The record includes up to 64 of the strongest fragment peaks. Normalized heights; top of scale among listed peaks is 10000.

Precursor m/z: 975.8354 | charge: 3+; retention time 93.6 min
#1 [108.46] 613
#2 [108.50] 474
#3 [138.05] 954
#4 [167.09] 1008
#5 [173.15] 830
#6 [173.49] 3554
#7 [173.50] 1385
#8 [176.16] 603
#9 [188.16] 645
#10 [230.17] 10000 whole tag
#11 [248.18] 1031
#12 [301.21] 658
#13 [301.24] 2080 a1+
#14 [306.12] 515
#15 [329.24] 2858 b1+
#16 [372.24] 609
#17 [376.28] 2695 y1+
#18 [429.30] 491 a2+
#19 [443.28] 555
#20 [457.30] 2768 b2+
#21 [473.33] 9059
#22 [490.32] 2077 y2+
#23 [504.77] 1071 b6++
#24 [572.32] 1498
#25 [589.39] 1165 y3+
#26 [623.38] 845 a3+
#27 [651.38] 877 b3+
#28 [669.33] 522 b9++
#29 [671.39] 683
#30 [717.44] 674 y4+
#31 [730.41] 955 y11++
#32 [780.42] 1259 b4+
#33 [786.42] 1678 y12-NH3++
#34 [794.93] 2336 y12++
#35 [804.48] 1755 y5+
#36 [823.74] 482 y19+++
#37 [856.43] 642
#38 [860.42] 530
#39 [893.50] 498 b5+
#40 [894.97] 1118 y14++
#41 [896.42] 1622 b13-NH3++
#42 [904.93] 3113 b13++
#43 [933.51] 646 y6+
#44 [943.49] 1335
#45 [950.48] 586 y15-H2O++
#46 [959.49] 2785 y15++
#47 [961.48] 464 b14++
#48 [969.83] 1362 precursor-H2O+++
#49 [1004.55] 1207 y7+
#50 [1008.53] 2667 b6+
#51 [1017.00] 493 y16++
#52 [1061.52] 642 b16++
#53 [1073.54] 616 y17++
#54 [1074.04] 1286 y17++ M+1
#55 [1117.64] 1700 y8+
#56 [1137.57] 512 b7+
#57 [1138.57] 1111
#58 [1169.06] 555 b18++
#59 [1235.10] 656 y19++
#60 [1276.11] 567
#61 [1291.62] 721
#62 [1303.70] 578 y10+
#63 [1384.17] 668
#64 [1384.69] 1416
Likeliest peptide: [TMT6plex]-VQH[Carbamidomethyl]ELDEAEERADIAESQVNK[TMT6plex], probability 90%
Mods: a TMT 6/10/11-plex tag on the N-terminus, carbamidomethylation on H3 and a TMT 6/10/11-plex tag on K21
Elemental formula: C117[13C]8H203N33[15N]2O45
Calculated monoisotopic mass: 2924.4881 Da
Matched intensity: 65%
Observed mass: 2924.484 Da
Residues the ladder does not order: A8-E9, A12-D13

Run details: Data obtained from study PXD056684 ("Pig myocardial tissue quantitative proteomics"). Sample species: Sus scrofa domesticus. Digestion enzyme: trypsin. Acquired on Orbitrap Fusion with HCD.